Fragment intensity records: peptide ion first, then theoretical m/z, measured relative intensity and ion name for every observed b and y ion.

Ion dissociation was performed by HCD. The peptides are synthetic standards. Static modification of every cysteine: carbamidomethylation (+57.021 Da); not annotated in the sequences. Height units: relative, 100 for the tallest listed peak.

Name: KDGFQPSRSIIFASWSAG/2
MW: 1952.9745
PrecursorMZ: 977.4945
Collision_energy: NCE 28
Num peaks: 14
420.188 35 y4
558.793 32 b10^2+
576.278 26 b5
615.336 24 b11^2+
688.870 26 b12^2+
724.388 100 b13^2+
767.904 94 b14^2+
860.944 67 b15^2+
904.460 84 b16^2+
939.979 65 b17^2+
1229.664 58 b11
1376.732 47 b12
1378.711 54 y13
1447.769 47 b13

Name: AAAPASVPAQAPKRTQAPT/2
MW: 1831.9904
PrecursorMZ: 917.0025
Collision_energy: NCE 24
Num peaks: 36
143.081 2 b2
214.119 2 b3
217.118 5 y2
288.155 1 y3
311.171 8 b4
382.208 18 b5
469.241 8 b6
568.309 24 b7
633.352 32 y12^2+
665.362 1 b8
673.363 3 y6
682.886 5 y13^2+
726.402 5 y14^2+
736.399 1 b9
773.428 7 b16^2+
801.458 2 y7
808.947 25 b17^2+
810.447 68 y16^2+
845.965 21 y17^2+
857.473 2 b18^2+
864.457 2 b10
881.484 2 y18^2+
898.510 15 y8
935.495 4 b11
969.548 8 y9
1032.547 1 b12
1097.606 2 y10
1168.643 3 y11
1265.696 100 y12
1316.743 1 b14
1364.765 5 y13
1451.797 4 y14
1522.834 2 y15
1545.850 1 b16
1616.887 1 b17
1619.886 3 y16

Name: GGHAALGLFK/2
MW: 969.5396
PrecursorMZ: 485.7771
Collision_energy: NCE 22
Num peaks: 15
147.113 27 y1
252.109 40 b3
294.181 14 y2
323.146 25 b4
394.183 13 b5
428.756 100 y8^2+
457.266 9 y9^2+
464.287 10 y4
507.267 12 b6
564.289 6 b7
577.371 8 y5
648.408 30 y6
677.373 17 b8
719.445 41 y7
824.441 12 b9

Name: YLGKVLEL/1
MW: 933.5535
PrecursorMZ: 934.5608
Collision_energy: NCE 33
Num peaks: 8
277.155 26 b2
334.176 10 b3
462.271 37 b4
561.340 100 b5
601.392 6 y5
658.413 10 y6
674.424 46 b6
803.466 31 b7

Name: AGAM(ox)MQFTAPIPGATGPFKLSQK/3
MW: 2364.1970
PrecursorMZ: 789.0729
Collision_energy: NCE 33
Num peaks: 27
129.066 5 b2
147.113 11 y1
200.103 16 b3
275.171 4 y2
347.138 17 b4
362.203 8 y3
424.255 4 y7^2+
475.287 4 y4
478.179 8 b5
503.290 7 y9^2+
567.319 5 y11^2+
603.382 4 y5
606.237 11 b6
615.846 100 y12^2+
720.914 11 y14^2+
753.306 6 b7
806.956 4 y16^2+
847.504 13 y7
854.354 5 b8
880.491 5 y17^2+
904.525 15 y8
925.391 14 b9
1005.573 9 y9
1076.610 3 y10
1133.631 10 y11
1230.684 61 y12
1440.821 6 y14

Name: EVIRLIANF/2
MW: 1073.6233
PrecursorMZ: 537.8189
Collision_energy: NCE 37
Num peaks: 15
166.086 100 y1
229.118 19 b2
249.655 1 b4^2+
280.129 27 y2
306.197 2 b5^2+
342.202 3 b3
351.166 4 y3
498.303 52 b4
611.388 60 b5
724.472 67 b6
733.436 16 y6
795.509 89 b7
846.520 60 y7
909.552 85 b8
945.588 4 y8

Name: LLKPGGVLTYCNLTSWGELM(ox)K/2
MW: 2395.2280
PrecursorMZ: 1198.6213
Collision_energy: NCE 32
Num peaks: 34
147.113 19 y1
227.175 21 b2
294.148 77 y2
355.270 13 b3
407.232 57 y3
452.323 14 b4
509.345 14 b5
536.275 16 y4
566.366 8 b6
593.296 69 y5
665.434 32 b7
715.397 30 b13^2+
778.519 22 b8
779.376 37 y6
866.408 54 y7
879.566 14 b9
967.455 46 y8
995.509 9 b18^2+
1021.490 100 y18^2+
1042.630 18 b10
1080.539 7 y9
1085.537 61 y19^2+
1142.079 9 y20^2+
1194.582 20 y10
1316.703 12 b12
1354.613 29 y11
1429.787 12 b13
1517.676 28 y12
1530.835 10 b14
1617.867 12 b15
1618.724 35 y13
1731.808 25 y14
1803.946 9 b16
1887.898 7 y16